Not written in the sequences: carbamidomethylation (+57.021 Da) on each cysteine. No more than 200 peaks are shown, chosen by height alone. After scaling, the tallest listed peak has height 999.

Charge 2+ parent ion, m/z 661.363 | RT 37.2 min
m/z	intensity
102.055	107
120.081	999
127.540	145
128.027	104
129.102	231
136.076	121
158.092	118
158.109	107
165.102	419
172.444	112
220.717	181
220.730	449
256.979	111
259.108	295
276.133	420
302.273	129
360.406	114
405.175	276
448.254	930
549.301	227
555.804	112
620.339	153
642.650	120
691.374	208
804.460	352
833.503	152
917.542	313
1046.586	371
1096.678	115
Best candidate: KM(ox)ELLMNSVKI (probable, 90%)
Modified residues: oxidation on M2; Calculated monoisotopic mass: 1320.7145 Da; Backbone bonds with an ion: 4 of 10; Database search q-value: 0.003; Source protein: tRNA-uridine aminocarboxypropyltransferase 2 (DTWD2, Q8NBA8); Taxon: Homo sapiens; Neutral mass: 1320.711 Da
Peak labels:
276.133 b2
1046.586 y9
804.460 y7
917.542 y8
259.108 b2-NH3
405.175 b3
691.374 y6
102.055 imm E

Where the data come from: The biological material was derived from Homo sapiens. Conditions of this sample: material: ancient dental calculus. The digest was prepared with trypsin.